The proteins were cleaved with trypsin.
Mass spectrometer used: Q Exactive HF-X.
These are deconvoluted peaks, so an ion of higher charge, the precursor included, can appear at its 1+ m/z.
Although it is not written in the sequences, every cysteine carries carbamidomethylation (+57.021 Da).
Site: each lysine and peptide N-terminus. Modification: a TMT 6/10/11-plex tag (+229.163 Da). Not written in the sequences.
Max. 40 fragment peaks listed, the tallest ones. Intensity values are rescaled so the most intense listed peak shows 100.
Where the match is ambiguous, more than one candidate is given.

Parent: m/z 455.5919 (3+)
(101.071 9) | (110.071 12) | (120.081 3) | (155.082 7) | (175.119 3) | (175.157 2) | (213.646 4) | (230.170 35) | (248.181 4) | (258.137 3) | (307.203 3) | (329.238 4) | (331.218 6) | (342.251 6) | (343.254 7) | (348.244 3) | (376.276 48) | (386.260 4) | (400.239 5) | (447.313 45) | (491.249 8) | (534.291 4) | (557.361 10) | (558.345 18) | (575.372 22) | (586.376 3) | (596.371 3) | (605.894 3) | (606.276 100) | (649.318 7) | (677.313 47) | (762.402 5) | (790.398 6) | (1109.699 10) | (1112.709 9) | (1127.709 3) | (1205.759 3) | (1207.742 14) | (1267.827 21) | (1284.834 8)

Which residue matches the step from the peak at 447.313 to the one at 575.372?
Here the gap is 128.059, a match for glutamine (Q) with its residue mass of 128.059.

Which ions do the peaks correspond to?
y1 +K (376.276); y2 +A (447.313); y3 +Q (575.372); b1 +T (331.218); b2 +C (491.249); b3 +D (606.276); b4 +A (677.313); b5 +L (790.398); y3-H2O (557.361); y3-NH3 (558.345); a4 (649.318); a5 (762.402); immonium Q (101.071); cleaved tag (230.170)

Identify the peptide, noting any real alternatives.
TCDALQAK
Probability correct: 0.99

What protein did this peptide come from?
NAD(P) transhydrogenase, mitochondrial (NNT, Q13423), residues 1072 to 1079.

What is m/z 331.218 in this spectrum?
The peak at m/z 331.218 is b1: the first residue (T), charge 1+.

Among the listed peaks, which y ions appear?
y1, y2 and y3.